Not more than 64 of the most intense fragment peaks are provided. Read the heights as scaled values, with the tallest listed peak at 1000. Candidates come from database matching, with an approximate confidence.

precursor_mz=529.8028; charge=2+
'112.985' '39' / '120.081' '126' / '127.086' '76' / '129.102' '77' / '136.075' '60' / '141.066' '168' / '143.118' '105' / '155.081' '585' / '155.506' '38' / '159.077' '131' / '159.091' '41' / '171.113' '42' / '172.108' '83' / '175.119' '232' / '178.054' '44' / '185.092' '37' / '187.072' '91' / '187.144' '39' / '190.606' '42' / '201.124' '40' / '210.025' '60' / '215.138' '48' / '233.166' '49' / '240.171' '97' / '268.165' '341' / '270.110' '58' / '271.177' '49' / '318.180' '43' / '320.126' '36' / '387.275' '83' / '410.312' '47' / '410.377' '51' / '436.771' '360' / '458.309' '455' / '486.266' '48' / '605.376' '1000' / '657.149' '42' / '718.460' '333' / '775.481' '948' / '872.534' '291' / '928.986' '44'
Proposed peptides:
  ADPGLFAVLR - 99%
Mods: none; Mass error: -0.9 ppm; Intensity explained: 81%; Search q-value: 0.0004; Source protein: Uncharacterized protein (DPMN_053019, A0A9D4HNG5); Neutral mass: 1057.591 Da; Residues whose order the peaks leave open: A1-D2, V8-L9
Peak labels: 605.376 is y_5 | 775.481 is y_7 | 155.081 is int PG | 458.309 is y_4 | 436.771 is y_8^2+ | 268.165 is int PGL | 718.460 is y_6 | 872.534 is y_8 | 175.119 is y_1 | 159.077 is a_2 | 120.081 is imm. F | 143.118 is int GL-28 | 187.072 is b_2 | 387.275 is y_3 | 127.086 is int PG-28 | 270.110 is int DPG | 271.177 is y_2-17 | 318.180 is int GLF | 171.113 is int GL

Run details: The sample was sourced from Dreissena rostriformis bugensis. Sample details: material: digestive gland. The sample was digested using trypsin. The instrument in this experiment was Q Exactive HF-X.